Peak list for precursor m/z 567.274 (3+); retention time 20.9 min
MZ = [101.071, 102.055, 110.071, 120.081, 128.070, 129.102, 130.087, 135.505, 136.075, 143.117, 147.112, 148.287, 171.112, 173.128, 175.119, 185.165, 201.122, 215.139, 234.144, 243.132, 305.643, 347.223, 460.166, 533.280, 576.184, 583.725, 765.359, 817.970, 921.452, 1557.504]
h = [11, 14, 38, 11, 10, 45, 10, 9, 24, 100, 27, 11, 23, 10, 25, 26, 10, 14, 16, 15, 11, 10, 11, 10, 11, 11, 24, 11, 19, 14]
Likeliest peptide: AVLGHNEDDSSVEISK (probable, 90%)
Modified residues: none; Formula: C70H114N20O29; Monoisotopic mass: 1698.8061 Da; Bonds covered: 4 of 15; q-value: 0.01; Source protein: Fanconi anemia group A protein (FANCA, O15360); Location: 686-701; Species: Homo sapiens; Measured neutral mass: 1698.800 Da; Order not fixed by the main ion series: A1-V2, L3-E13
Peak assignments:
143.12  a(2)
129.10  y(1)-H2O
110.07  immonium H
147.11  y(1)
765.36  y(14)++
171.11  b(2)
234.14  y(2)
243.13  int EI
215.14  int EI-CO
102.06  immonium E
130.09  y(1)-NH3
347.22  y(3)
201.12  int IS
173.13  int IS-CO

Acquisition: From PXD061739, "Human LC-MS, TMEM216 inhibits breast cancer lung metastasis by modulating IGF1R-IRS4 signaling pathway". The sample was sourced from Homo sapiens. Experimental condition: strain: 293FT; material: cells; genotype: Flag-TMEM216 expression; treatment: Flag pull-down, bait TMEM216; extract: anti-Flag affinity eluate, SDS-PAGE gel band. Proteins were proteolysed with trypsin. The measurements used Q Exactive as the mass spectrometer and HCD for fragmentation.